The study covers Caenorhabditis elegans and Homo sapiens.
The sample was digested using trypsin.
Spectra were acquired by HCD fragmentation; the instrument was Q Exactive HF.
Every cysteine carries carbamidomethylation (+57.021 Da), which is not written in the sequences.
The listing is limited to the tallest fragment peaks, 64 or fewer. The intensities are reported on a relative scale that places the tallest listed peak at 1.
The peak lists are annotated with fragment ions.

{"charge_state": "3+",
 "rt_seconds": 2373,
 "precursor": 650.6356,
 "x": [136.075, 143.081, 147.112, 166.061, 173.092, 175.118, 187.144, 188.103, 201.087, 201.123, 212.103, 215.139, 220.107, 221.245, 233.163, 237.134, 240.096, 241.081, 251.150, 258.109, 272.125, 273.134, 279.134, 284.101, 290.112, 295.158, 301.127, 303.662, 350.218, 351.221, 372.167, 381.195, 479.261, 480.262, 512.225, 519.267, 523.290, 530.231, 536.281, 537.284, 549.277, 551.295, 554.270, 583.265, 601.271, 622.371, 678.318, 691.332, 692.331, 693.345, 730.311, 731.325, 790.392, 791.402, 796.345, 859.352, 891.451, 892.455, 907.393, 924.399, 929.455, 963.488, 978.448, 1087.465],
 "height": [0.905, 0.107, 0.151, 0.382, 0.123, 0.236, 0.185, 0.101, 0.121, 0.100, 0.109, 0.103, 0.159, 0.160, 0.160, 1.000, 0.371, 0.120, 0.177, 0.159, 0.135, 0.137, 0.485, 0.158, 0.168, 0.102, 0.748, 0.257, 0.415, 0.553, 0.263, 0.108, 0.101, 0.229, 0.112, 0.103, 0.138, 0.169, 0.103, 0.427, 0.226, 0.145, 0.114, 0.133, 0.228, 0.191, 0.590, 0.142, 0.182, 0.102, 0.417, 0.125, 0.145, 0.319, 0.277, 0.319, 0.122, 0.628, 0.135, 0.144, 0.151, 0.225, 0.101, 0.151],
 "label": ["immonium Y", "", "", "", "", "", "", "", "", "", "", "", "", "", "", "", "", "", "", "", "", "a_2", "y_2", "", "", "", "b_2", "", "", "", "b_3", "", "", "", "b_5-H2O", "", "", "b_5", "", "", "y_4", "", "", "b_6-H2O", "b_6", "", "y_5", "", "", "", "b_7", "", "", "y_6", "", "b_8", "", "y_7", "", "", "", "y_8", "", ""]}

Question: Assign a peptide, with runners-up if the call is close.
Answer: YHAASAEEQATIERNPY (almost certain)